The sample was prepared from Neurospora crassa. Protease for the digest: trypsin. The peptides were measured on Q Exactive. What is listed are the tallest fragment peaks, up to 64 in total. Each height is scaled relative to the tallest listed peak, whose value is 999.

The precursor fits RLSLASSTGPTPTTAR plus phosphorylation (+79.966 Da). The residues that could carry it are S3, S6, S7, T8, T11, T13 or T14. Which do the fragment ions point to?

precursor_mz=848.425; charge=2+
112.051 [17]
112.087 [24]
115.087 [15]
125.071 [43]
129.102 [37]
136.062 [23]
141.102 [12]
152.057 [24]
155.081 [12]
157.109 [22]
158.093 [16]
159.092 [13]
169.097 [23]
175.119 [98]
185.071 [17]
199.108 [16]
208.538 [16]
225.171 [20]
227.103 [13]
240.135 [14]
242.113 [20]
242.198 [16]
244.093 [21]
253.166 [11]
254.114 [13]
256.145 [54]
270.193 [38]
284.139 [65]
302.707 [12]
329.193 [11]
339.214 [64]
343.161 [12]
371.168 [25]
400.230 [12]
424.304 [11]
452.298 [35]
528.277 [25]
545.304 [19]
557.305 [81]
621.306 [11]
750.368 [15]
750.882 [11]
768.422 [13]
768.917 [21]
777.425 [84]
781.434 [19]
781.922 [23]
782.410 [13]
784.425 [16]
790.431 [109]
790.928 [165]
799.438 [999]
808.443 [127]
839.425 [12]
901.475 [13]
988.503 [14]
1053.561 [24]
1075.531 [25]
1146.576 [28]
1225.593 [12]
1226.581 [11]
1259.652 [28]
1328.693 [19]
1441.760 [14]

Modification site S3, peptide RLS(ph)LASSTGPTPTTAR. Compatible with y11 at 1075.531, y12 at 1146.576 and y13 at 1259.652: S3. Not compatible: S6. The site that agrees with y11 at 1075.531, y12 at 1146.576 and y13 at 1259.652 is S3 and not S7. Judged by y11 at 1075.531, y12 at 1146.576 and y13 at 1259.652, the fit is to S3 and not to T8.

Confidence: 99%
Peaks accounted for: 799.44 = prec-H3PO4^2, 175.12 = y1, 339.21 = b3-H3PO4, 270.19 = b2, 452.30 = b4-H3PO4, 1259.65 = y13, 1146.58 = y12, 528.28 = y5-NH3, 1075.53 = y11, 112.09 = imm. R-NH3, 1053.56 = b11-H3PO4, 157.11 = y1-H2O, 1328.69 = y14-H3PO4, 545.30 = y5, 242.20 = a2, 199.11 = int. PT, 158.09 = y1-NH3, 988.50 = y10, 1441.76 = y15-H3PO4, 782.41 = y8-H2O, 901.48 = y9, 155.08 = int. GP, 839.43 = prec-H2O^2, 343.16 = int. STGP, 329.19 = y3-H2O, 621.31 = b5, 253.17 = b2-NH3